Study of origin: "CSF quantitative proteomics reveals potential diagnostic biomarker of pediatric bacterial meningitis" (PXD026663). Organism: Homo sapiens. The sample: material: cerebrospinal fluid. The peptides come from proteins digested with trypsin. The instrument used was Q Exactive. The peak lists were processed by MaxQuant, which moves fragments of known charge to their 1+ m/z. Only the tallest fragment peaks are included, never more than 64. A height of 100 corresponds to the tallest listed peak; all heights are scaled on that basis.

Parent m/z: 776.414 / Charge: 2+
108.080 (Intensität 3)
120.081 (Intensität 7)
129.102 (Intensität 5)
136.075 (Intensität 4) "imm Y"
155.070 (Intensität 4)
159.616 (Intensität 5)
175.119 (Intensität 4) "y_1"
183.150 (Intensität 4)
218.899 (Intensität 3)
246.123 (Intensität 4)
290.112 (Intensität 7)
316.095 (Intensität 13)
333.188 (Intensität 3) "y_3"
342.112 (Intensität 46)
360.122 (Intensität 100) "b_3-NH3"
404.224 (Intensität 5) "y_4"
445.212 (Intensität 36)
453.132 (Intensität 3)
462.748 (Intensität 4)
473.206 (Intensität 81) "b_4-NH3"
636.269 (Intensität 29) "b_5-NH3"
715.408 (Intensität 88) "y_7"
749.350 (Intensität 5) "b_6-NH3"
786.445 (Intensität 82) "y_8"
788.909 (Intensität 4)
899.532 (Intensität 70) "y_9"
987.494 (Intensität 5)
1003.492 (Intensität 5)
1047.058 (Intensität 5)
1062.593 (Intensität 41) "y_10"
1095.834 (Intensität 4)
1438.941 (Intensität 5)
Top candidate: QTM(ox)IYLAPTLAASR (confidence 99%)
Modified residues: oxidation on M3
Formula: C68H114N18O21S
Intensity explained: 75%
Cleavages seen: 7 of 13
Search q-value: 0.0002
Cleavage: one end was not made by the enzyme
Residues the ladder does not order: Q1-I4, P8-L10, A12-S13